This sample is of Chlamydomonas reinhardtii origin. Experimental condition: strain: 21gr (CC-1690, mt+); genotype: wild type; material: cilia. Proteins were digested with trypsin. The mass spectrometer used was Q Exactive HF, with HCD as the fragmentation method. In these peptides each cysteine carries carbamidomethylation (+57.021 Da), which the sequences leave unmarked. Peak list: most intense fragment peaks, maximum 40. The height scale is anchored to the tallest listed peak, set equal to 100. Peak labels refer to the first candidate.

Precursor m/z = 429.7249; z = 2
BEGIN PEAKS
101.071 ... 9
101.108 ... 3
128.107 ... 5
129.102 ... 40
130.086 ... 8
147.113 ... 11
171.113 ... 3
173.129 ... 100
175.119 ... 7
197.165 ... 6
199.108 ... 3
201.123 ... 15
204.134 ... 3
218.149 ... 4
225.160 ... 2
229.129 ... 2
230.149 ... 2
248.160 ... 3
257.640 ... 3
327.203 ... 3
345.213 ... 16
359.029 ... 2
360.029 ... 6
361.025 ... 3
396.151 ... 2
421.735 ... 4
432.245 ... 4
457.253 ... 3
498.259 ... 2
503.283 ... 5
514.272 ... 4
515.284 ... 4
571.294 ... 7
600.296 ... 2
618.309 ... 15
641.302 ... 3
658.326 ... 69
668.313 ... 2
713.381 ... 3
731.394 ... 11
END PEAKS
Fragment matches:
173.13 a2
175.12 y1
201.12 b2
229.13 y4++
257.64 y5++
457.25 y4
514.27 y5
571.29 y6
641.30 y7-NH3
658.33 y7
Peptide call: TVSGGPNAR
Probability correct: 0.99
Molecular formula: C34H59N13O13 | Calculated monoisotopic mass: 857.4355 Da | Bond coverage: 5 of 8 | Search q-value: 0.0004 | Protein: Calcium-transporting ATPase (CHLRE_12g505350v5, A0A2K3D2Z5) | Species: Chlamydomonas reinhardtii | Neutral mass: 857.435 Da | Residues the ladder does not order: T1-V2, P6-A8
Likely interfering peptide: KIDASPTK (2+), giving y1 147.11, y2 248.16, y3 345.21, y4 432.25, y5 503.28, b5 515.28, y6 618.31, b7 713.38, y7 731.39